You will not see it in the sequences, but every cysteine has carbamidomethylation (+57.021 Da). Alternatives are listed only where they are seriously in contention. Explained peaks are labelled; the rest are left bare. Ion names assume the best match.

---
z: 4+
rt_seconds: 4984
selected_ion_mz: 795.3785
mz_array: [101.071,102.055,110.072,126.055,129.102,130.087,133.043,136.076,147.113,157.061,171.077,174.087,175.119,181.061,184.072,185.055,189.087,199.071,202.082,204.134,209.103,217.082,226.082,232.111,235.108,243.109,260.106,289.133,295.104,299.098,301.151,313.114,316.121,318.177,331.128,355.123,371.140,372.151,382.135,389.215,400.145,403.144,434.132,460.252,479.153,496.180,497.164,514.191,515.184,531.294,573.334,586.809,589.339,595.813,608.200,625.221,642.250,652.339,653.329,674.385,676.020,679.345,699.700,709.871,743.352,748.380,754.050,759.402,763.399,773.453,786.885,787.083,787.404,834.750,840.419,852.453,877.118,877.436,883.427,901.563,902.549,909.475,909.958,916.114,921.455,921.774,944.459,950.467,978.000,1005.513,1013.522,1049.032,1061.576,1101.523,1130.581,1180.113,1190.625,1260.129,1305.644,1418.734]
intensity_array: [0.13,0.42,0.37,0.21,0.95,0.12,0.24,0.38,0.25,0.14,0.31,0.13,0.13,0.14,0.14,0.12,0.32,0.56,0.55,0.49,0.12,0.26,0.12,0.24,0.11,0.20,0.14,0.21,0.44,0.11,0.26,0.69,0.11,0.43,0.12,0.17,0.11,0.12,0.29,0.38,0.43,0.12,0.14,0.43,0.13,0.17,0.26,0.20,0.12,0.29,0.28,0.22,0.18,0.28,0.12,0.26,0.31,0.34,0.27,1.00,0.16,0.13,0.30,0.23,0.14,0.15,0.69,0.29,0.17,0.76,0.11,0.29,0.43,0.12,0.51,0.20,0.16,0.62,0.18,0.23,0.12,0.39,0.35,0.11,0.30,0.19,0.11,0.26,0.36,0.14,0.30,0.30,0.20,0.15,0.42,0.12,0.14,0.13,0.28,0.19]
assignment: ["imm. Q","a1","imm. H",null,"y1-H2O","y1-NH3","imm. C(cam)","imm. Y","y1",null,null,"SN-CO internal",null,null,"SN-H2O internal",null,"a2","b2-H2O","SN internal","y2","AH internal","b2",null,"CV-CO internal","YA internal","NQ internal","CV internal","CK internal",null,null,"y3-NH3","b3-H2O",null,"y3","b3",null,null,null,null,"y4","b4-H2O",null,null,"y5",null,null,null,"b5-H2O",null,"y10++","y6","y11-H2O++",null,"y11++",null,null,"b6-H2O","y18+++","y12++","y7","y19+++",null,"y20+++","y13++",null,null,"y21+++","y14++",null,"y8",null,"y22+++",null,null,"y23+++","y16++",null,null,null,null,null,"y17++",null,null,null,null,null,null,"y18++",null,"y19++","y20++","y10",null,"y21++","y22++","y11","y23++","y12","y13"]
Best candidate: ESNSNQCVYAAHNSVVIDECKVTLAANGK
Match probability: 99%
Other candidates: n/a
Modifications: only the fixed ones | Monoisotopic mass: 3177.4819 Da | Precursor error: +0.9 ppm | Explained intensity: 69% | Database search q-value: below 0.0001 | From protein: Excitatory amino acid transporter 2 (Slc1a2, P43006) | Residues: 529-557 | Observed mass: 3177.485 Da | Residues whose order the peaks leave open: E1-S2, S4-Q6, S14-V15, C20-K21

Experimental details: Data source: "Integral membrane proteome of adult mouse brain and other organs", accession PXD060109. In terms of species, the sample is from Mus musculus. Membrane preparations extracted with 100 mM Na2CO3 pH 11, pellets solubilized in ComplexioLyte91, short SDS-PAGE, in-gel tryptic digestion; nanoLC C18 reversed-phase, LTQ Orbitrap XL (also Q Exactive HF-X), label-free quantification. Sample details: genotype: wild type; material: forebrain; extract: integral membrane fraction (carbonate-extracted); time: adult. Protein digestion was performed with trypsin.